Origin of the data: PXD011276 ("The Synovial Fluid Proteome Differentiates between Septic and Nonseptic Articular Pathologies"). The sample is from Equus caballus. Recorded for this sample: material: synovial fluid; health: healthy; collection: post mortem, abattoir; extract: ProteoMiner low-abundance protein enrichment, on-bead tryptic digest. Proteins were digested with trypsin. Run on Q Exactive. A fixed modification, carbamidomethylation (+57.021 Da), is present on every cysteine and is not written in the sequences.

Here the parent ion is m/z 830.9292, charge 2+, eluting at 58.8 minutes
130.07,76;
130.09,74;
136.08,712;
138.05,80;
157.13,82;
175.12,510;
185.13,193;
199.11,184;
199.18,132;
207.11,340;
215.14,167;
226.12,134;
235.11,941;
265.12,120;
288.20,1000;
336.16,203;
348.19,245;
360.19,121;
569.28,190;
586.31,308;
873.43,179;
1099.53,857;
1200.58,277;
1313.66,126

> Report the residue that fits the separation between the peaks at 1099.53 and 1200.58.
The match is threonine (T): gap 101.05, residue mass 101.05.

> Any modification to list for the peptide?
No, none to report.

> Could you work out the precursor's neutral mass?
Neutral mass: 1659.844 Da; formula: (m/z − 1.00728) × 2.

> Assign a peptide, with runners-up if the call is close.
* YAILTPETWPQWR - 99%

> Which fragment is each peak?
136.08 is Y immonium, 157.13 is AI-CO internal, 175.12 is y1, 185.13 is AI internal, 199.11 is TP internal, 207.11 is a2, 215.14 is LT internal, 226.12 is PQ internal, 235.11 is b2, 348.19 is b3, 569.28 is y4-NH3, 586.31 is y4, 873.43 is y6, 1099.53 is y8, 1200.58 is y9, 1313.66 is y10